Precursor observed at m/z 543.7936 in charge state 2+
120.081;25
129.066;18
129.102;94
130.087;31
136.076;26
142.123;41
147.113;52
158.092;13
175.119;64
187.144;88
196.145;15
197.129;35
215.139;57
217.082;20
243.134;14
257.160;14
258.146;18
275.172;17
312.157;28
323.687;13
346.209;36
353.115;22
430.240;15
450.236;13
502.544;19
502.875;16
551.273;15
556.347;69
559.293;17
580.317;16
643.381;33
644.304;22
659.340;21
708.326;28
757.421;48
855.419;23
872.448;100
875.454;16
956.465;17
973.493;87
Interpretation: ITDNSPLAQK (0.99)
Precursor mass error: +0.9 ppm
Intensity explained: 66%
Bonds covered: 8 of 9
Residues the ladder does not order: P6-L7
Annotation:
120.081;25 = unassigned
129.066;18 = unassigned
129.102;94 = y1-18
130.087;31 = y1-17
136.076;26 = unassigned
142.123;41 = unassigned
147.113;52 = y1
158.092;13 = unassigned
175.119;64 = unassigned
187.144;88 = a2
196.145;15 = unassigned
197.129;35 = b2-18
215.139;57 = b2
217.082;20 = int TD
243.134;14 = unassigned
257.160;14 = y2-18
258.146;18 = y2-17
275.172;17 = y2
312.157;28 = b3-18
323.687;13 = unassigned
346.209;36 = y3
353.115;22 = unassigned
430.240;15 = unassigned
450.236;13 = unassigned
502.544;19 = unassigned
502.875;16 = unassigned
551.273;15 = unassigned
556.347;69 = y5
559.293;17 = unassigned
580.317;16 = unassigned
643.381;33 = y6
644.304;22 = unassigned
659.340;21 = unassigned
708.326;28 = unassigned
757.421;48 = y7
855.419;23 = y8-17
872.448;100 = y8
875.454;16 = unassigned
956.465;17 = y9-17
973.493;87 = y9

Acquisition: Digested with trypsin. Acquisition details: instrument Q Exactive HF, fragmentation HCD.